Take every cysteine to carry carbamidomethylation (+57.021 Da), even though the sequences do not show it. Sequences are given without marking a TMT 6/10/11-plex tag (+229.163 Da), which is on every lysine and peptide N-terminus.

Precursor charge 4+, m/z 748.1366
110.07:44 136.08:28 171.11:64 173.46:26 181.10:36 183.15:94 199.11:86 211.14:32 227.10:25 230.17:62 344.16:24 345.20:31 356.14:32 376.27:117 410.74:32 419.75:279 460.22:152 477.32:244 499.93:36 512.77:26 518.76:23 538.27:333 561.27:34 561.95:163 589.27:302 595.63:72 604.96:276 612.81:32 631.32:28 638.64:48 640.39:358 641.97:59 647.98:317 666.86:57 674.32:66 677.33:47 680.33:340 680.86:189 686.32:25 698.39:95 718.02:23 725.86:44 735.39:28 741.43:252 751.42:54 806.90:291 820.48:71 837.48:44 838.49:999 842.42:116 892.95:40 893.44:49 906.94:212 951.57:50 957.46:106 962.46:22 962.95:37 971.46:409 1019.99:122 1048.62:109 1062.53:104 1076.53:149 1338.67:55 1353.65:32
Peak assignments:
376.27,y1 +K
477.32,y2 +T
640.39,y3 +Y
741.43,y4 +T
838.49,y5 +P
419.75,y5^2
951.57,y6 +L
1048.62,y7 +P
345.20,b1 +D
460.22,b2 +D
589.27,b3 +E
686.32,b4 +P
518.76,b7^2 +PPR
631.32,b10^2 +PAG
680.86,b11^2 +V
499.93,b12^3 +H
806.90,b13^2 +D
538.27,b13^3
842.42,b14^2 +A
561.95,b14^3
906.94,b15^2 +E
604.96,b15^3
971.46,b16^2 +E
647.98,b16^3
1019.99,b17^2 +P
680.33,b17^3
1076.53,b18^2 +L
718.02,b18^3
820.48,y5-18
410.74,y5-18^2
962.46,b16-18^2
962.95,b16-17^2
561.27,a3
171.11,int PT-28
181.10,int PT-18
183.15,int PL-28
199.11,int PT
211.14,int PL
227.10,int EP
356.14,int EEP
110.07,imm. H
136.08,imm. Y
230.17,cleaved tag
Likeliest peptide: DDEPPPRPAGVHDAEEPLPTYTK, firm
Modified residues: only the fixed ones
Calculated mass: 2988.5235 Da
Precursor error: -2.1 ppm
Organism: Chaetomium thermophilum
Neutral mass: 2988.517 Da
Order taken from the database: P5-R7, P8-G10

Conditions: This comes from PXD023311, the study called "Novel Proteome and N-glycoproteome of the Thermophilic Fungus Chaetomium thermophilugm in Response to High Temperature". Source organism: Thermochaetoides thermophila. The sample: strain: CGMCC 3.17990; material: mycelium; medium: CCM medium; time: 3 days growth; temperature: 30, 50 and 55 °C mixed in one TMT set; fraction: 2. Digestion: trypsin. MS instrument: Q Exactive Plus | fragmentation: HCD.